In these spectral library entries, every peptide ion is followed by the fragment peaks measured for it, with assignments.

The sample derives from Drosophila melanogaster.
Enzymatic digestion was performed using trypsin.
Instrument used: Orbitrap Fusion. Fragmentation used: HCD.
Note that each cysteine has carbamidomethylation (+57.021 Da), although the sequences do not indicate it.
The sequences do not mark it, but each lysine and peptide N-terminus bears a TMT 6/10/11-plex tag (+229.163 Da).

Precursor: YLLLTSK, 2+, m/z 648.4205
110.07   92
150.92   23
159.13   27
173.15   71
175.12   53
175.16   30
176.16   48
176.17   29
177.96   22
186.15   38
188.16   52
227.96   72
230.17   999 [cleaved tag]
230.18   64
252.73   29
285.07   24
298.46   22
315.26   28
324.36   23
331.22   26
343.25   36
360.21   30
365.24   129 [a1]
376.28   411 [y1]
393.23   285 [b1]
448.31   30
459.31   45
463.28   30
463.30   124 [y2]
477.32   47
478.32   75 [a2]
485.33   28
494.27   26
506.32   274 [b2]
522.27   46
534.35   30
564.35   170 [y3]
591.37   33
591.40   33 [a3]
604.36   37
613.35   30
619.40   274 [b3]
630.38   82
636.36   32
637.37   47
659.07   28
661.41   57
662.96   29
677.44   170 [y4]
732.48   85 [b4]
790.52   118 [y5]
833.53   53 [b5]
903.61   129 [y6]
920.56   24 [b6]
1066.67   34
1137.71   125
1140.72   33
1141.71   51
Match probability: 99%

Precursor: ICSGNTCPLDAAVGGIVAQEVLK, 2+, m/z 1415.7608
133.04   86 [imm(C(cam))]
138.06   84
173.15   104
227.96   396
227.97   129
230.17   999 [cleaved tag]
299.17   79 [internal VAQ]
315.26   180 [a1]
326.17   144 [internal PLD]
329.14   135 [internal AQE]
343.25   282 [b1]
376.28   807 [y1]
468.24   153 [internal PLDAA]
473.33   79
489.36   446 [y2]
503.29   134 [b2]
588.43   300 [y3]
590.32   99 [b3]
628.27   85
647.34   129 [b4]
665.80   79
674.31   135
695.48   74
717.47   209 [y4]
733.38   110 [a5]
751.20   81
761.38   286 [b5]
794.44   136
829.98   77
834.44   175 [a6]
845.53   174 [y5]
862.43   243 [b6]
874.84   79
916.57   263 [y6]
931.44   74
978.45   98
994.47   335 [a7]
1015.63   162 [y7]
1022.46   405 [b7]
1095.83   86
1119.61   92
1185.74   101 [y9]
1204.61   110 [a9]
1232.59   211 [b9]
1242.76   134 [y10]
1243.76   213
1330.57   73
1341.83   119 [y11]
1347.62   410 [b10]
1348.62   523 [b10+i]
1389.30   82
1407.25   90 [parent-NH3^2]
1412.86   106 [y12]
1413.88   107 [y12+i]
1418.65   111 [b11]
1419.66   155 [b11+i]
1431.80   129
1483.90   172 [y13]
1484.91   188 [y13+i]
1489.70   196 [b12]
1589.76   143
1703.81   158
1809.07   78 [y16]
2455.68   80
Match probability: 99%

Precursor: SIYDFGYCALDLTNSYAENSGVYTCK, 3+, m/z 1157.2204
120.08   255 [imm(F)]
133.04   396 [imm(C(cam))]
136.08   962 [imm(Y)]
169.10   283
169.13   174
183.15   292
201.12   120
202.08   184 [internal NS]
211.14   220
215.14   88 [internal LT]
216.10   111 [internal TN]
227.96   299
230.17   676 [cleaved tag]
232.07   123 [internal CA]
233.09   92 [internal SY-H2O]
251.10   88 [internal SY]
266.15   253
280.16   168
285.12   105 [internal TNS-H2O]
290.11   239
300.15   136 [internal ALD]
303.13   141 [internal TNS]
309.19   96
317.20   107 [b1]
330.17   102 [internal DLT]
337.19   442
365.22   174
376.28   425 [y1]
430.29   268 [b2]
460.19   210 [internal CALD]
536.30   459 [y2]
572.78   186
593.35   232 [b3]
608.30   125
637.35   552 [y3]
673.37   123
708.38   999 [b4]
713.44   166
784.48   366
799.44   240
800.42   875 [y4]
855.44   444 [b5]
912.47   826 [b6]
952.57   148
956.51   382 [y6]
1043.54   210 [y7]
1047.53   112 [a7]
1048.54   150
1075.53   632 [b7]
1144.55   134
1148.68   271
1235.56   213 [b8]
1236.56   304 [b8+i]
1286.63   132 [y9]
1287.62   142 [y9+i]
1306.60   313 [b9]
1317.78   146
1357.66   187 [y10]
1419.68   104 [b10]
1420.68   130 [b10+i]
1534.71   247 [b11]
1535.71   383 [b11+i]
1608.76   100
3355.81   188
Match probability: 99%

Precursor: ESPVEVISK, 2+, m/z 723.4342
110.07   43
120.08   90
136.08   99
143.08   118
169.10   53
169.13   79
173.15   61
175.12   146
176.16   74
186.15   59
188.16   58
195.08   56
200.14   134
213.09   264
230.17   999 [cleaved tag]
241.08   247
273.21   43
326.17   91 [internal PVE]
331.22   186 [a1]
359.21   287 [b1]
360.16   230
376.28   394 [y1]
388.15   50
413.20   57 [internal SPVE]
418.25   98 [a2]
425.24   66 [internal PVEV]
430.25   64
446.24   245 [b2]
447.31   153
463.31   228 [y2]
512.27   51
518.35   78
535.35   43
536.35   50
576.35   40
576.39   179 [y3]
602.37   51
614.37   47 [a4]
642.36   77 [b4]
648.43   46
666.42   48
675.46   104 [y4]
714.93   66
743.41   55 [a5]
771.41   238 [b5]
804.50   53 [y5]
805.50   86
870.48   150 [b6]
871.48   175
954.50   56
984.56   109
1000.63   90 [y7]
1001.63   170
1071.60   47
1088.66   136
1089.60   56
1217.70   69
1268.66   102
1270.72   43
1271.72   51
1288.74   308
1289.73   310
1291.74   141
1292.74   148
Match probability: 99%

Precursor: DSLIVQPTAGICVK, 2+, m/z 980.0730
110.07   99
188.16   161
207.62   83
215.72   86
227.96   513
230.17   643 [cleaved tag]
268.11   91
290.18   85
327.17   81 [internal QPT]
345.20   261 [b1]
376.28   509 [y1]
422.67   85
432.23   419 [b2]
475.51   79
517.32   246 [a3]
545.31   910 [b3]
547.92   90
614.43   86
630.40   130 [a4]
635.37   374 [y3]
658.40   999 [b4]
719.37   106
757.47   657 [b5]
805.48   196 [y5]
876.52   139 [y6]
885.52   381 [b6]
886.52   420 [b6+i]
1074.62   466 [y8]
1075.62   581 [y8+i]
1185.66   184
1186.65   241
1302.75   174
1443.86   101
1906.78   104
Match probability: 99%

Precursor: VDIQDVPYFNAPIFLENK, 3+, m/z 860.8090
120.08   261 [imm(F)]
122.64   54
136.08   113 [imm(Y)]
141.10   204
169.10   297
169.13   231
181.11   55
183.15   650
186.09   57
195.11   59
196.60   55
197.13   120
211.14   300
227.96   267
230.17   227 [cleaved tag]
233.13   159
236.45   55
240.13   62
261.12   169
266.15   379
280.17   236
282.18   114 [internal API]
298.18   68
308.20   86
309.19   85
328.10   57
337.19   425
343.21   78
343.25   122
358.21   114 [y4-NH3^2]
365.22   115
376.28   197 [y1]
408.27   60
434.24   111
444.27   190 [b2]
456.34   120
490.32   161 [y2]
522.23   71 [internal PYFN]
524.95   65
533.31   72
574.38   58
585.38   109
619.36   202 [y3]
644.38   56
713.44   182
732.44   221 [y4]
743.44   74
773.43   76
779.97   57
784.48   367
799.43   85
800.43   999 [b5]
855.51   58
879.51   186 [y5]
899.50   506 [b6]
952.56   173
953.57   236
1089.65   198 [y7]
1148.69   67
1149.69   97
1150.70   116
1159.62   62 [b8]
1555.43   89
2485.57   56
Match probability: 99%